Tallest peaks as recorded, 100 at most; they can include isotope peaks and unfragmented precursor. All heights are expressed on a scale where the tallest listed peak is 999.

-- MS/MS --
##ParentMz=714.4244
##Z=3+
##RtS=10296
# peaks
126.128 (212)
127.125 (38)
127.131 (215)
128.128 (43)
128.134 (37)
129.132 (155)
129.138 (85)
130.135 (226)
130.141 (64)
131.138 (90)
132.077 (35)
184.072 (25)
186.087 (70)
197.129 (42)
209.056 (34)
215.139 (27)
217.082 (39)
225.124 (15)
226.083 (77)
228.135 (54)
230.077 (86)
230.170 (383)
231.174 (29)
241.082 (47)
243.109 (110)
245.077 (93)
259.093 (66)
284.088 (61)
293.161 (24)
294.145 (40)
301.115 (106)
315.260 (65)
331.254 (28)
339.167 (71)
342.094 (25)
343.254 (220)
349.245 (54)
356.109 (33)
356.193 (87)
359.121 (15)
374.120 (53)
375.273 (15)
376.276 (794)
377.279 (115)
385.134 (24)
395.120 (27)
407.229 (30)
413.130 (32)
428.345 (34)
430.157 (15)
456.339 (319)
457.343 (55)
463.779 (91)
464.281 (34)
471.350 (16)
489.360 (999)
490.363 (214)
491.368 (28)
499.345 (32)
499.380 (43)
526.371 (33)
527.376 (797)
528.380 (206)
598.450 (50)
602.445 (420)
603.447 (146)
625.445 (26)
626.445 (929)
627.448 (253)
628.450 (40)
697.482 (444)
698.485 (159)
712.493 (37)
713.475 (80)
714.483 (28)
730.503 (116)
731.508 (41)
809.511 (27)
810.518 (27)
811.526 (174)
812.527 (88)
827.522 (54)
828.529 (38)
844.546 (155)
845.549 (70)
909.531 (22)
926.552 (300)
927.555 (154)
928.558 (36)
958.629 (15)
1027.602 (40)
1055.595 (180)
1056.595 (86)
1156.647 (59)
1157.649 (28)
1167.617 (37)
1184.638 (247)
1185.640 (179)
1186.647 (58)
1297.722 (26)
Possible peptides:
- [TMT6plex]-LLAVANDEELNQLLK[TMT6plex], probability 0.99
Calculated monoisotopic mass: 2140.2509 Da
Fragment ions:
* 376.276 = y1
* 489.360 = y2
* 602.445 = y3
* 730.503 = y4
* 844.546 = y5
* 343.254 = b1
* 456.339 = b2
* 527.376 = b3
* 626.445 = b4
* 697.482 = b5
* 811.526 = b6
* 926.552 = b7
* 1055.595 = b8
* 1184.638 = b9
* 1297.722 = b10
* 471.350 = y2-H2O
* 712.493 = y4-H2O
* 827.522 = y5-NH3
* 909.531 = b7-NH3
* 1167.617 = b9-NH3
* 315.260 = a1
* 428.345 = a2
* 499.380 = a3
* 598.450 = a4
* 1027.602 = a8
* 1156.647 = a9
* 186.087 = internal AN
* 217.082 = internal DE-CO
* 228.135 = internal LN
* 230.077 = internal ND
* 241.082 = internal EE-H2O
* 243.109 = internal NQ
* 245.077 = internal DE
* 259.093 = internal EE
* 301.115 = internal AND
* 356.109 = internal DEE-H2O
* 356.193 = internal LNQ
* 359.121 = internal NDE
* 374.120 = internal DEE
* 430.157 = internal ANDE
* 230.170 = cleaved tag
* 126.128 = tag reporter
* 127.125 = tag reporter
* 127.131 = tag reporter
* 128.128 = tag reporter
* 128.134 = tag reporter
* 129.132 = tag reporter
* 129.138 = tag reporter
* 130.135 = tag reporter
* 130.141 = tag reporter
* 131.138 = tag reporter
* 231.174 = cleaved tag+i
* 377.279 = y1+i
* 457.343 = b2+i
* 490.363 = y2+i
* 491.368 = y2+2i
* 528.380 = b3+i
* 603.447 = y3+i
* 627.448 = b4+i
* 628.450 = b4+2i
* 698.485 = b5+i
* 731.508 = y4+i
* 812.527 = b6+i
* 828.529 = y5-NH3+i
* 845.549 = y5+i
* 927.555 = b7+i
* 928.558 = b7+2i
* 1056.595 = b8+i
* 1157.649 = a9+i
* 1185.640 = b9+i
* 1186.647 = b9+2i

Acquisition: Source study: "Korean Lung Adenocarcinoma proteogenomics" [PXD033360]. Derived from Homo sapiens. Protein digestion was performed with trypsin. Instrument: Q Exactive; fragmentation: HCD.